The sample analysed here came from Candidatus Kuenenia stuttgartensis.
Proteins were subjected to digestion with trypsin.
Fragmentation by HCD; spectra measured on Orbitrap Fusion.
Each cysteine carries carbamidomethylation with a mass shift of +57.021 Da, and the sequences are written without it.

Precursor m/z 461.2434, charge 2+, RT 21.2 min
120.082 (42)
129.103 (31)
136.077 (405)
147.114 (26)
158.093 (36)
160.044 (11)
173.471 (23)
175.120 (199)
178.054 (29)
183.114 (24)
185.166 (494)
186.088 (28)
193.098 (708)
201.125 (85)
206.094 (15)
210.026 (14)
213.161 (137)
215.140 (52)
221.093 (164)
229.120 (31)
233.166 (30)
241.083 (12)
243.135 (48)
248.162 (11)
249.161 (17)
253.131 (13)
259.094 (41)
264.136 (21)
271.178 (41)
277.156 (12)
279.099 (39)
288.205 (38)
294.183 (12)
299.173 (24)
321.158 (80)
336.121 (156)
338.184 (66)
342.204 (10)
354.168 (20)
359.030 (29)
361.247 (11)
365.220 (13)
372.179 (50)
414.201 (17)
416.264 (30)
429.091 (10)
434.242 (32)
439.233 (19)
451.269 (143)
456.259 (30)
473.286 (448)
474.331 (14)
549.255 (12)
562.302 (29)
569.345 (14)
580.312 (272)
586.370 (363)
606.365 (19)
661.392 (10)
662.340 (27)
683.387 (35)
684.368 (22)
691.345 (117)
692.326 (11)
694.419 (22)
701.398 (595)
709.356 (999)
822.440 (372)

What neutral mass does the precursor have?
920.472 Da, i.e. (m/z − 1.00728) × 2.

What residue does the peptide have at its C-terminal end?
That is arginine (R).

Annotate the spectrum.
175.120	y(1) +R
288.205	y(2) +L
416.264	y(3) +Q
473.286	y(4) +G
586.370	y(5) +L
701.398	y(6) +D
221.093	b(2) +GY
336.121	b(3) +D
158.093	y(1)-NH3
271.178	y(2)-NH3
456.259	y(4)-NH3
569.345	y(5)-NH3
683.387	y(6)-H2O
684.368	y(6)-NH3
193.098	a(2)
186.088	internal-GQ
201.125	internal-DL-CO
229.120	internal-DL
279.099	internal-YD
299.173	internal-LGQ
414.201	internal-DLGQ
136.077	imm Y

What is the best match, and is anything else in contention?
GYDLGQLR (99%)
Probably mixed in: VLEELYR, 2+, precursor 461.26. Ions: b(2) 213.161, y(2) 338.184, b(3) 342.204, y(3) 451.269, y(4) 580.312, y(5) 709.356, y(6) 822.440